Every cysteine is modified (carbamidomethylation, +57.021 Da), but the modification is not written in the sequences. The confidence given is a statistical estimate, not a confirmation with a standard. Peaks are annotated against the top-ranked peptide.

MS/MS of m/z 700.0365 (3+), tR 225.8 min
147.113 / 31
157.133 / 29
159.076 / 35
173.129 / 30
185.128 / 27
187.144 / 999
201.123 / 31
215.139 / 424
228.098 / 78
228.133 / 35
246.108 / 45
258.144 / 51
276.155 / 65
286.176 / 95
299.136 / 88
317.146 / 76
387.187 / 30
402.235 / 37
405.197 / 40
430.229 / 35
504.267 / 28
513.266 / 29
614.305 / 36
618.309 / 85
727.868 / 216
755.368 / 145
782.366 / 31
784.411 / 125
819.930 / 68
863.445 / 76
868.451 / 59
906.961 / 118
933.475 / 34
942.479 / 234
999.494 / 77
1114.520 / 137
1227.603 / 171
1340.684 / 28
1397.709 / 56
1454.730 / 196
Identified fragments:
y1 147.113
y2 276.155
y3 405.197
y4 504.267
y5 618.309
y6 755.368
y7 868.451
y8 999.494
y9 1114.520
y10 1227.603
y10++ 614.305
y11 1340.684
y12 1397.709
y13 1454.730
y13++ 727.868
y14++ 784.411
y15++ 819.930
y16++ 863.445
y17++ 906.961
y18++ 942.479
b2 215.139
b3 286.176
y2-H2O 258.144
y3-H2O 387.187
y18-H2O++ 933.475
b6-H2O 513.266
a2 187.144
internal LA-CO 157.133
internal AS 159.076
internal LA 185.128
internal ASS-H2O 228.098
internal IGG 228.133
internal ASS 246.108
internal ASSA 317.146
Putative peptide: TLASSAIGGILDMIHNVEEK, probability 0.99
Calculated monoisotopic mass: 2097.0776 Da; Mass error: +4.8 ppm; Share of listed intensity explained: 94%; Bond coverage: 18 of 19; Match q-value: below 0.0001; Neutral mass: 2097.088 Da; Residues the ladder does not order: T1-L2

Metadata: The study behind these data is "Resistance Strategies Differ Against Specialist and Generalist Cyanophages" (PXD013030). Sample details: organism: Synechococcus; treatment: cyanophage infection. The enzyme used for digestion was trypsin. Data were collected with HCD fragmentation on Q Exactive.